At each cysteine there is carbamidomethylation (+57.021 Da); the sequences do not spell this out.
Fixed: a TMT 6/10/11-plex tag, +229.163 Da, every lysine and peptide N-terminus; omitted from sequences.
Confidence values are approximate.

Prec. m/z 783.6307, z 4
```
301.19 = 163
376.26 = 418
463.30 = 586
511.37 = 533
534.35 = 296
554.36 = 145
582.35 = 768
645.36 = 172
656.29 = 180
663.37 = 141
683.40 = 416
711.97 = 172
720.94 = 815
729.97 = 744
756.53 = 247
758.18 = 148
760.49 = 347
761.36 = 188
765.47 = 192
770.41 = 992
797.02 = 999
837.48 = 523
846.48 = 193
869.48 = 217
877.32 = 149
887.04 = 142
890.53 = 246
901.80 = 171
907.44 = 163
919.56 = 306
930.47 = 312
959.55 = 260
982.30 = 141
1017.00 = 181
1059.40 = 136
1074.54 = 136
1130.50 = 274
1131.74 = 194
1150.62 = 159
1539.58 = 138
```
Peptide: APLATGEDDDD[Dehydrated]EVPDLVENFDEASK (0.30); APLATGEDDD[Dehydrated]DEVPDLVENFDEASK (0.25); APLATGEDD[Dehydrated]DDEVPDLVENFDEASK (0.15); APLATGED[Dehydrated]DDDEVPDLVENFDEASK (0.10)
The site of the modification is ambiguous.
Protein's organism: Homo sapiens
Measured neutral mass: 3130.494 Da
Fragment ions (first sequence):
m/z 376.26: y1
m/z 463.30: y2
m/z 534.35: y3
m/z 663.37: y4
m/z 797.02: y12²⁺
m/z 846.48: y13²⁺
m/z 959.55: y15²⁺
m/z 1017.00: y16²⁺
m/z 1074.54: y17²⁺
m/z 301.19: b1
m/z 511.37: b3
m/z 582.35: b4
m/z 683.40: b5
m/z 869.48: b7
m/z 656.29: b11²⁺
m/z 720.94: b12²⁺
m/z 1539.58: b13
m/z 770.41: b13²⁺
m/z 982.30: b17²⁺
m/z 645.36: y4-H2O
m/z 907.44: y6-H2O
m/z 1150.62: y8-H2O
m/z 837.48: y13-H2O²⁺
m/z 711.97: b12-H2O²⁺
m/z 554.36: a4

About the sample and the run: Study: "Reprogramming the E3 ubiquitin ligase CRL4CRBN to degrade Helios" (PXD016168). This one is from Homo sapiens. Recorded for this sample: run type: fraction series; strain: Jurkat; material: cells; health: T-cell acute lymphoblastic leukemia cell line; time: 4 hours; tmt channels: vehicle (DMSO) x3, ALV1 1 µM, ALV2 1 µM; fraction: 2. The digesting enzyme was trypsin. MS2 spectra: CID, acquired on Orbitrap Fusion Lumos. Expect fragment mass errors of up to 0.5 m/z.